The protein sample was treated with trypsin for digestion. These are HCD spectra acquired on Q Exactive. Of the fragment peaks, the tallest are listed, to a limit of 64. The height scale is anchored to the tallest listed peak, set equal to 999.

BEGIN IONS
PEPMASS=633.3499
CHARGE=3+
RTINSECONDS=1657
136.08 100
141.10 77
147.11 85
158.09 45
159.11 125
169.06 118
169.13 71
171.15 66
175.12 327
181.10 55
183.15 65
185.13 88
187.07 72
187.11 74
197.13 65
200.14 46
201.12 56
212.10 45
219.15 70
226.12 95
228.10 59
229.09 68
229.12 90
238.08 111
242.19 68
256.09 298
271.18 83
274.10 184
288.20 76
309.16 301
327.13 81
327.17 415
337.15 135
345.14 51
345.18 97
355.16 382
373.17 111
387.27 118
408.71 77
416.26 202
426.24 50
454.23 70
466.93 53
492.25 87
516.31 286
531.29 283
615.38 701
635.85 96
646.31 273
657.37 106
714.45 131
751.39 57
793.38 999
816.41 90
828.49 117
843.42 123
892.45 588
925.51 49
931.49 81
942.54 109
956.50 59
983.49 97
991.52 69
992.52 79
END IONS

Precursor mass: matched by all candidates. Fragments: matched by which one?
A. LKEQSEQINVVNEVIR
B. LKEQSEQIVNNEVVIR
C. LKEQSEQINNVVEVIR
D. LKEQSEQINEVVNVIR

The peptide is LKEQSEQINNVVEVIR (C).

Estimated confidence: 99%
Labelled peaks:
y5: 615.38
y1: 175.12
y4: 516.31
y6: 714.45
b7: 843.42
y3: 387.27
y7: 828.49
y8: 942.54
y2-NH3: 271.18
EQS-H2O internal: 327.13
y2: 288.20
b2: 242.19
b8: 956.50
EQS internal: 345.14
y8-NH3: 925.51
y1-NH3: 158.09
Probably mixed in: EGSVVFDDQIR, charge 2, m/z 632.81; its peaks: b2 187.07, b3 274.10, b4 373.17, y3 416.26, y4 531.29, y5 646.31, y6 793.38, y7 892.45, y8 991.52